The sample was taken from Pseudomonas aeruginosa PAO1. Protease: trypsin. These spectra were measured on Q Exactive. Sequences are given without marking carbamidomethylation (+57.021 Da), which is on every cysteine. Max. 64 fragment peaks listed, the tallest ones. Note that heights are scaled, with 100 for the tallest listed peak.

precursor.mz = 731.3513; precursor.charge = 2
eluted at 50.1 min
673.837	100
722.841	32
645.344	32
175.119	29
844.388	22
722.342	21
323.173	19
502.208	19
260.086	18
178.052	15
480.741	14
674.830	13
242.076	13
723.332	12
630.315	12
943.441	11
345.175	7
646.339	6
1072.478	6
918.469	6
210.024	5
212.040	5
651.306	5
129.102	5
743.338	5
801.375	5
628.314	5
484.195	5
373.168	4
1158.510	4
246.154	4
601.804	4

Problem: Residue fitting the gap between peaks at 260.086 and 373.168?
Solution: They sit 113.082 apart, and that matches leucine or isoleucine (L/I) (residue mass 113.084).

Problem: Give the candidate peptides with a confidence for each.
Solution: DSGLEVTDANRER - 99%

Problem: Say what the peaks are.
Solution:
| m/z | ion |
|---|---|
| 175.119 | y1 |
| 645.344 | y5 |
| 480.741 | y8++ |
| 601.804 | y10++ |
| 630.315 | y11++ |
| 673.837 | y12++ |
| 260.086 | b3 |
| 373.168 | b4 |
| 502.208 | b5 |
| 628.314 | y5-NH3 |
| 743.338 | y6-NH3 |
| 844.388 | y7-NH3 |
| 943.441 | y8-NH3 |
| 242.076 | b3-H2O |
| 484.195 | b5-H2O |
| 345.175 | a4 |
| 722.342 | parent-H2O++ |
| 722.841 | parent-H2O++ isotope |